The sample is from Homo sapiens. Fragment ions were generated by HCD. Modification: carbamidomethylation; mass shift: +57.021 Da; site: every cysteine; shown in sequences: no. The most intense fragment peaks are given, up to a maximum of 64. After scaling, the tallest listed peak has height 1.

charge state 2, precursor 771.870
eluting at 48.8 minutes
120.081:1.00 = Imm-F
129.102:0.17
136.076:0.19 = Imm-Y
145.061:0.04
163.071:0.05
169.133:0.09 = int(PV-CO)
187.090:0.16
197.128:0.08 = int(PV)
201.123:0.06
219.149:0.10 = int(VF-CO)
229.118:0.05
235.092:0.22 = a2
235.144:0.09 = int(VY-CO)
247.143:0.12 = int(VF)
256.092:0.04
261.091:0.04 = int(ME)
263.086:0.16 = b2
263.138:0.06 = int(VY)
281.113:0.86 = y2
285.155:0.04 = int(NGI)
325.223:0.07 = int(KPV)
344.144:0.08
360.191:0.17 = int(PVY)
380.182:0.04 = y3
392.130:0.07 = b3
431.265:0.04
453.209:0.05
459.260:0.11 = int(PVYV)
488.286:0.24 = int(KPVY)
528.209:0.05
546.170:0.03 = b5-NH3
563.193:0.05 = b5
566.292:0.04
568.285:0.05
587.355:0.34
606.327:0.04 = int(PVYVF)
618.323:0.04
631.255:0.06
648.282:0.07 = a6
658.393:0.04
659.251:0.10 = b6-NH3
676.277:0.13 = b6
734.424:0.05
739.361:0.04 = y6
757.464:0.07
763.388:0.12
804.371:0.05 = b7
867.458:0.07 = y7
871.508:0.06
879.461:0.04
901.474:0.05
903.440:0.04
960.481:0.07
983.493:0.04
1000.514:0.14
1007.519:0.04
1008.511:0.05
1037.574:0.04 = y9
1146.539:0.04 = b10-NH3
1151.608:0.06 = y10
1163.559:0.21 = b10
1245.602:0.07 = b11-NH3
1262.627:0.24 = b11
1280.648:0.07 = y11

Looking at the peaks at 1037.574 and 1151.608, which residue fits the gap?
The residue matching the gap of 114.034 is asparagine (N), residue mass 114.043.

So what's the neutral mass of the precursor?
1541.725 Da, the result of (m/z minus 1.00728) times 2.

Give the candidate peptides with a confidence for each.
MMENGIKPVYVFD - near certain

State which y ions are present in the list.
y2, y3, y6, y7, y9, y10 and y11.

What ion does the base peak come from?
m/z 120.081 is assigned as Imm-F, that is, the immonium ion of phenylalanine.

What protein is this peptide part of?
Flap endonuclease 1 (FEN1, P39748), residues 74 to 86.